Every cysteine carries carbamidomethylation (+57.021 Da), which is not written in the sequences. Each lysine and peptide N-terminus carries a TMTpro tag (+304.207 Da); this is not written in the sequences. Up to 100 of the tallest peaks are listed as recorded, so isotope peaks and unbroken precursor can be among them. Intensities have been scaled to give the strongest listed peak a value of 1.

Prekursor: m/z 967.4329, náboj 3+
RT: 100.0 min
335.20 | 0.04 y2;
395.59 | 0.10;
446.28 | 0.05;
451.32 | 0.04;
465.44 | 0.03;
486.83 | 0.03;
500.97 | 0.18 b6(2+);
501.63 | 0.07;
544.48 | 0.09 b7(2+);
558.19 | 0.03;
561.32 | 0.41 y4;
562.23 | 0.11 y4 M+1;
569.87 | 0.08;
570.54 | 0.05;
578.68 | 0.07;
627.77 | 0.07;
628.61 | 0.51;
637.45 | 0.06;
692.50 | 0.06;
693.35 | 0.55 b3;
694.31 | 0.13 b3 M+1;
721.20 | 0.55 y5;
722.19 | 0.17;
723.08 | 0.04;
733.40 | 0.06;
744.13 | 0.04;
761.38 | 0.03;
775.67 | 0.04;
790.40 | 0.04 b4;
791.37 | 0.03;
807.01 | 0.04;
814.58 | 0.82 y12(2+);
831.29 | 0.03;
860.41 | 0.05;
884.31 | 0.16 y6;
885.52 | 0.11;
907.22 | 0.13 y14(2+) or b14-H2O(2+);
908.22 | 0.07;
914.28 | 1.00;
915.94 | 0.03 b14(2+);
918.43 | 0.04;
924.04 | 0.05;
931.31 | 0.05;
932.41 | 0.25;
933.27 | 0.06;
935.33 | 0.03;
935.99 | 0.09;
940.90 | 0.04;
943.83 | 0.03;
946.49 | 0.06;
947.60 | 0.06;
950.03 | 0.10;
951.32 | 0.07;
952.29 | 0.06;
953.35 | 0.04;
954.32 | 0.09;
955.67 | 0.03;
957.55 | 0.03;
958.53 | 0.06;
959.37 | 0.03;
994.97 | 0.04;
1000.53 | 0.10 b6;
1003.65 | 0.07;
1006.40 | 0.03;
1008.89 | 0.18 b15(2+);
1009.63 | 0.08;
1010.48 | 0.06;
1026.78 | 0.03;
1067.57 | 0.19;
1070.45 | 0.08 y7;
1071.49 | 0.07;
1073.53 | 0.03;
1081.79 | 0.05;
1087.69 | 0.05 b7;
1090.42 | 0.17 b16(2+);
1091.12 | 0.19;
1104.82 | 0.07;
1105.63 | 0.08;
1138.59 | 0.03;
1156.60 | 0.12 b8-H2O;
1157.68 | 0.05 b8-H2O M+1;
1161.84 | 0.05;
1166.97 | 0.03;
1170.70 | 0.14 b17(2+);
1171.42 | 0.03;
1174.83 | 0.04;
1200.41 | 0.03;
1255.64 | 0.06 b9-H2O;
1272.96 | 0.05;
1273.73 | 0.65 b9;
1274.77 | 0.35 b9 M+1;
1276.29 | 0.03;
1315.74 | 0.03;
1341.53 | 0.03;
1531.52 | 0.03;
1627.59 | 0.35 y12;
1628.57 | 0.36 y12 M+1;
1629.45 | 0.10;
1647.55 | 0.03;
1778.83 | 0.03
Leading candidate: CLDPPLSSVPSEDEWYCPECR
Conf.: 0.99
Modified residues: only the fixed ones
Formula: C118[13C]7H187N29[15N]2O42S3
Theoretical neutral mass: 2899.2788 Da
Precursor mass error: -0.7 ppm
Intensity explained: 51%
Source protein: E3 ubiquitin-protein ligase UHRF1 (UHRF1, Q96T88)
Position in protein: 344-364
Protein's organism: Homo sapiens
Precursor neutral mass: 2899.277 Da

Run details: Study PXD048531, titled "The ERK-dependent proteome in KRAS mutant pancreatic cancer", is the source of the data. Species sampled: Homo sapiens. The study maps ERK-dependent protein and phosphosite changes in KRAS mutant pancreatic cancer cell lines treated with the selective ERK1/2 inhibitor SCH772984 or DMSO for 1 and 24 h. Each cell line forms one TMTpro 16-plex set (quadruplicates per condition and time), fractionated by high-pH reversed phase and analysed for global proteome and Fe-NTA/TiO2-enriched phosphoproteome. Urea lysis, reduction/alkylation, LysC/trypsin digestion, TMTpro 16-plex labelling, high-pH RP fractionation (24 proteome fractions; Fe-NTA then TiO2 phosphoenrichment), nanoLC C18 120 min on Orbitrap Fusion Lumos, SPS-MS3 for proteome, HCD MS2 for phosphoproteome. Cleavage enzyme: trypsin. Recorded with CID fragmentation (instrument: Orbitrap Fusion Lumos). MS2 resolution: low (0.5 m/z tolerance).